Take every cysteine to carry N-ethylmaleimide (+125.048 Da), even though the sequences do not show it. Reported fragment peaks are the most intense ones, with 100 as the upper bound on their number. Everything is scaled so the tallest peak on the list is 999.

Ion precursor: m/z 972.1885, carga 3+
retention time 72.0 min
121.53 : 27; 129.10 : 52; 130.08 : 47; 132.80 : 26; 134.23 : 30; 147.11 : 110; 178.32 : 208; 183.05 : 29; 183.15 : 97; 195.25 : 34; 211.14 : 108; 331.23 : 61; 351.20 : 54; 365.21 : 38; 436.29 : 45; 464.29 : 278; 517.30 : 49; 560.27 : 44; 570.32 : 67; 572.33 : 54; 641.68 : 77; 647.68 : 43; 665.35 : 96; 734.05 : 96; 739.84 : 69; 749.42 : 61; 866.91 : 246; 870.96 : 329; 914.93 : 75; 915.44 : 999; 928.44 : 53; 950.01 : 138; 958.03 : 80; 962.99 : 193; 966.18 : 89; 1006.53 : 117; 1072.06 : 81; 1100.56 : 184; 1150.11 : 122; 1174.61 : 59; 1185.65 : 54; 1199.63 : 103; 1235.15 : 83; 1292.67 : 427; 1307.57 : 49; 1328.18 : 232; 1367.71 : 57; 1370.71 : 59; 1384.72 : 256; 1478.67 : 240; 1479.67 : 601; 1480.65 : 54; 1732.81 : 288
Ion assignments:
mz,ion
147.11,y1
331.23,y3
517.30,y5
749.42,b14^2+
870.96,b17^2+
1006.53,b20^2+
1072.06,b21^2+
1100.56,b22^2+
1150.11,b23^2+
1199.63,b24^2+
1235.15,b25^2+
1292.67,b26^2+
1328.18,b27^2+
1384.72,b28^2+
129.10,y1-18
130.08,y1-17
1370.71,y28-18^2+
966.18,p-18^3+
Putative peptide: RYSQRPLIVQGAGAGADVTAMGVVADAIK (probable, 90%)
Chemical formula: C126H212N38O39S | Calculated mass: 2913.5495 Da | Explained intensity: 34% | Bonds covered: 11 of 28 | Measured neutral mass: 2913.544 Da | Stretches of unproven order: R1-A14, G15-D17, V18-A20

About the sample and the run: Species listed for the study: Yarrowia lipolytica and Rhodotorula toruloides. Sample conditions: strain: IFO0880; material: cells; method: label-free data-dependent acquisition, Orbitrap Fusion Lumos. Peptides were generated by digestion with trypsin. The method of fragmentation was HCD.